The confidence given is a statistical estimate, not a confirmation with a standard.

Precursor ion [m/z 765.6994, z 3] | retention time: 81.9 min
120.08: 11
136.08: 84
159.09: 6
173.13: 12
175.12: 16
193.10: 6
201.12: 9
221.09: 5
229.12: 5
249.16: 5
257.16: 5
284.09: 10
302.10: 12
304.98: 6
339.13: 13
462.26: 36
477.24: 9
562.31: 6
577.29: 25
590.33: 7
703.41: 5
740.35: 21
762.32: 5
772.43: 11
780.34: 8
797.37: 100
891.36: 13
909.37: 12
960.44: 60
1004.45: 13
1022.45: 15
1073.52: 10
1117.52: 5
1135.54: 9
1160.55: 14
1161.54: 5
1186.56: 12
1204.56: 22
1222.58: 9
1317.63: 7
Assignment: EGDMPIHELLSLYGYDSTVR
Estimated confidence: very strong, 99%
Modifications: none; Molecular formula: C101H155N25O34S; Share of listed intensity explained: 87%; Cleavages seen: 12 of 19; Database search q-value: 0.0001; Species: Mus musculus; Precursor neutral mass: 2294.076 Da; Stretches of unproven order: E1-D3, M4-H7, S17-V19
Peaks accounted for: 175.12 (y1) | 462.26 (y4) | 577.29 (y5) | 740.35 (y6) | 797.37 (y7) | 960.44 (y8) | 1073.52 (y9) | 1160.55 (y10) | 302.10 (b3) | 780.34 (b7) | 909.37 (b8) | 1022.45 (b9) | 1135.54 (b10) | 1222.58 (b11) | 257.16 (y2-NH3) | 284.09 (b3-H2O) | 762.32 (b7-H2O) | 891.36 (b8-H2O) | 1004.45 (b9-H2O) | 1117.52 (b10-H2O) | 1204.56 (b11-H2O) | 173.13 (internal LS-CO) | 193.10 (internal YG-CO) | 201.12 (internal LS) | 221.09 (internal YG) | 477.24 (internal PIHE) | 590.33 (internal PIHEL) | 703.41 (internal PIHELL) | 136.08 (imm. Y)

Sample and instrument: This one is from Mus musculus. Sample conditions: material: male germ cells; fraction: fraction 2. Digestion protease: trypsin. Mass spectrometer: Q Exactive HF. Fragmentation method: HCD.